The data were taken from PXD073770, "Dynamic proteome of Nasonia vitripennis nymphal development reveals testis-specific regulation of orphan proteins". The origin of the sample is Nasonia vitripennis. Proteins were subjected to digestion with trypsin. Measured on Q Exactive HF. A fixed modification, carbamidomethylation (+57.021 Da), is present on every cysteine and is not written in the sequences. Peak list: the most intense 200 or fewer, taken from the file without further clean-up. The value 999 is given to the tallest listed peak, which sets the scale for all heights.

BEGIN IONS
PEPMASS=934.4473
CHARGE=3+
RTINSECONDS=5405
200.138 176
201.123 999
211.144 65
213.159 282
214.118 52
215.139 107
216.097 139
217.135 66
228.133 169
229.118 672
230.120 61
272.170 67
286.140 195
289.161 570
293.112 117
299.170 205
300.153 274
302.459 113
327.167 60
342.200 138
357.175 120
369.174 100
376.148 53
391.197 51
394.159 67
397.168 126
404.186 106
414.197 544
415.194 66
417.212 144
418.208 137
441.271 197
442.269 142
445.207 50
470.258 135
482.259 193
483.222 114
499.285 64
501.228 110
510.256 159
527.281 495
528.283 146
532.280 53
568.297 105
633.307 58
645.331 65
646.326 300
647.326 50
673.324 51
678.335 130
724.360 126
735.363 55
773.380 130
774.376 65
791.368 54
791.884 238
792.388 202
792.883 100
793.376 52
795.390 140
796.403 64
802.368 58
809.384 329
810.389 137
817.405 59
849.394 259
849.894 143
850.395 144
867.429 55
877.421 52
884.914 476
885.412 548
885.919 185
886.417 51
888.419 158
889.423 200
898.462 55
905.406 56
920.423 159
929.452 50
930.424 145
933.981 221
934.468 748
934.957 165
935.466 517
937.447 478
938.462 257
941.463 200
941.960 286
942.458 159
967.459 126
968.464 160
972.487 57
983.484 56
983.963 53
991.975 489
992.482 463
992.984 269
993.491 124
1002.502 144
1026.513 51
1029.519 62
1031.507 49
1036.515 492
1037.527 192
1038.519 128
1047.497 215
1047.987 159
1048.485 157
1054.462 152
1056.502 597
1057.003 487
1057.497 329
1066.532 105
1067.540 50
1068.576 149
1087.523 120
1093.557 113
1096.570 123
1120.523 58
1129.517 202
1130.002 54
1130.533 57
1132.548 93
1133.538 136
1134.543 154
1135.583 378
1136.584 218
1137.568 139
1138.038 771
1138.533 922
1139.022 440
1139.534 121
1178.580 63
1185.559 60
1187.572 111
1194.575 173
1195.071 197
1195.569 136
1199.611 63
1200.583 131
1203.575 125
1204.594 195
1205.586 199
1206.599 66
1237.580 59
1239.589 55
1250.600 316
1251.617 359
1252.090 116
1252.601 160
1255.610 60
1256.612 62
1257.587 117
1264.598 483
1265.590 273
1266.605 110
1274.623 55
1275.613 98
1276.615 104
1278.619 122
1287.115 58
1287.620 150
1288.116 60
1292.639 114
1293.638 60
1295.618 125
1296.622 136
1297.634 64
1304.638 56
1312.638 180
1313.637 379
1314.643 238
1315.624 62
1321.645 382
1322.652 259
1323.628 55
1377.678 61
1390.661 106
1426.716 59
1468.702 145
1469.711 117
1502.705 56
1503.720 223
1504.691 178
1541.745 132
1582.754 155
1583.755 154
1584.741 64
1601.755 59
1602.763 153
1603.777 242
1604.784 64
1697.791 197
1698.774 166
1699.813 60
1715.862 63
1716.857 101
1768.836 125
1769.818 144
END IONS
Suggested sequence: DIANLYETLADNFADVVQYNKDNR (99%)
Molecular formula: C122H185N33O43
Theoretical neutral mass: 2800.3304 Da
Matched intensity: 55%
Protein: Serine protease K12H4.7 (A0A7M7QNF4)
Species: Nasonia vitripennis
Observed mass: 2800.320 Da
Stretches of unproven order: D1-I2, N23-R24
Assignments:
ion	m/z
y2	289.161
y3	404.186
y4	532.280
y5	646.326
y6	809.384
y7	937.447
y8	1036.515
y9	1135.583
y9++	568.297
y10	1250.600
y11	1321.645
y12	1468.702
y13	1582.754
y13++	791.884
y14	1697.791
y14++	849.394
y15	1768.836
y15++	884.914
y16++	941.463
y17++	991.975
y18++	1056.502
y19++	1138.038
y20++	1194.575
y22++	1287.115
b2	229.118
b3	300.153
b4	414.197
b5	527.281
b8	920.423
y6-H2O	791.368
y18-H2O++	1047.497
y19-NH3++	1129.517
y20-H2O++	1185.559
b4-NH3	397.168
b5-NH3	510.256
b6-NH3	673.324
b7-NH3	802.368
b10-NH3	1087.523
b12-H2O	1315.624
a2	201.123
a5	499.285
internal-NL-CO	200.138
internal-TL	215.139
internal-NL	228.133
internal-ADV	286.140
internal-YE	293.112
internal-IAN	299.170
internal-YET-H2O	376.148
internal-NLY	391.197
internal-YET	394.159
b2 M+1	230.120
b5 M+1	528.283
y5 M+1	647.326
y13++ M+1	792.388
y13++ M+2	792.883
y6 M+1	810.389
y14++ M+1	849.894
y14++ M+2	850.395
y15++ M+1	885.412
y15++ M+2	885.919
y15++ M+3	886.417
y16++ M+1	941.960
y16++ M+2	942.458
y17++ M+1	992.482
y17++ M+2	992.984
y17++ M+3	993.491
y8 M+1	1037.527
y18++ M+1	1057.003
y18++ M+2	1057.497
y9 M+1	1136.584
y19++ M+1	1138.533
y20++ M+1	1195.071
y20++ M+2	1195.569
y22++ M+1	1287.620
y22++ M+2	1288.116
y11 M+1	1322.652
y12 M+1	1469.711
y13 M+1	1583.755